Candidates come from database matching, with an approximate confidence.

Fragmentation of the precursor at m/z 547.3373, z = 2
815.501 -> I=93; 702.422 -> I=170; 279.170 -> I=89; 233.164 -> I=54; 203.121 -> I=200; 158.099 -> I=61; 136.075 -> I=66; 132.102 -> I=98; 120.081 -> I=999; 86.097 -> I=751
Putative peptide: KLEFALLFL 0.75 / something else 0.25
Neutral mass: 1092.660 Da
Matched peaks: 132.102 is y(1)+ | 279.170 is y(2)+ | 702.422 is b(6)+ | 815.501 is b(7)+ | 86.097 is Imm-L/I | 120.081 is Imm-F

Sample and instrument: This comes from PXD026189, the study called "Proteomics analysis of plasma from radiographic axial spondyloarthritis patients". Taxonomy: Homo sapiens. Proteins were subjected to digestion with trypsin. What were the spectra measured on? Q Exactive HF.